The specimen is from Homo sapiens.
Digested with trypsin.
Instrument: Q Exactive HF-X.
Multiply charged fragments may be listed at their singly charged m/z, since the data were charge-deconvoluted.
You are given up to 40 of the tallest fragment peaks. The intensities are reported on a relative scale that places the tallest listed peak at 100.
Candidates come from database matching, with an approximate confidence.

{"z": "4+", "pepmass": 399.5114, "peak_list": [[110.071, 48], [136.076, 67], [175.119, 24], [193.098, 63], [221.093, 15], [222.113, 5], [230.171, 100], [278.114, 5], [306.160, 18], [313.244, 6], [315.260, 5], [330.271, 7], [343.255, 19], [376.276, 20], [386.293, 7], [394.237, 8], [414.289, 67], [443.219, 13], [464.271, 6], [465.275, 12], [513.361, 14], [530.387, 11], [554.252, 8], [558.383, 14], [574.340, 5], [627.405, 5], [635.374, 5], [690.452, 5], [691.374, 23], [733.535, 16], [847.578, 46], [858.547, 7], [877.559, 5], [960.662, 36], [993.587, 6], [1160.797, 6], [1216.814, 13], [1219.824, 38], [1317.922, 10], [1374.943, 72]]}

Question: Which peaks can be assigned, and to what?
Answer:
intact tag	230.17
y6	1374.94
imm. Y	136.08
a2	193.10
y3	847.58
y4	960.66
y1	376.28
y2	733.54
b2	221.09
y5	1317.92
b4	635.37
b3	278.11

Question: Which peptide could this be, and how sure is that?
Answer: GYGK[TMT6plex]INK[TMT6plex]K[TMT6plex] (99%)

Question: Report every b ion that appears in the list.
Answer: b2, b3 and b4.

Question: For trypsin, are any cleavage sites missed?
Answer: Number missed: 2, directly after K4 and K7.

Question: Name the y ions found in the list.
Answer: y1, y2, y3, y4, y5 and y6.